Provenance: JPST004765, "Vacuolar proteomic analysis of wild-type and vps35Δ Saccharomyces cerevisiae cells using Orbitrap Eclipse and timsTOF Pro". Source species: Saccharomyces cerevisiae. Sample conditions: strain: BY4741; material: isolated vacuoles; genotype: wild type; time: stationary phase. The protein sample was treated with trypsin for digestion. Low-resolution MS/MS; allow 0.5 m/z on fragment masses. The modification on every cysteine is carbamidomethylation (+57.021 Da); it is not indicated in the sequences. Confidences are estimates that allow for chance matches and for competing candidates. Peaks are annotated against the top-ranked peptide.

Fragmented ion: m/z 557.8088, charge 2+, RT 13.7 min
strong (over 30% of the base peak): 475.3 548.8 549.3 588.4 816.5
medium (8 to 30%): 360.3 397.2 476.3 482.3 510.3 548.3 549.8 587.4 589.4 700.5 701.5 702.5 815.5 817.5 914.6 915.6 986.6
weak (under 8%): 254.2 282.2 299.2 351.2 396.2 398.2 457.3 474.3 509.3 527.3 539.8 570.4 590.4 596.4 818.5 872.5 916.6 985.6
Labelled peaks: 474.3 = y4; 588.4 = y5; 816.5 = y7; 986.6 = y9; 299.2 = b3; 527.3 = b5; 457.3 = y4-NH3; 570.4 = y5-H2O; 700.5 = y6-NH3; 282.2 = b3-NH3; 509.3 = b5-H2O; 510.3 = b5-NH3; 548.8 = precursor-H2O++; 589.4 = y5 iso1; 817.5 = y7 iso1
Best candidate: QIGVENLQTL, highly likely, 90%
Modified residues: none
Calculated mass: 1113.6030 Da
Share of listed intensity explained: 45%
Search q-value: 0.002
Species: Saccharomyces cerevisiae
Neutral mass: 1113.603 Da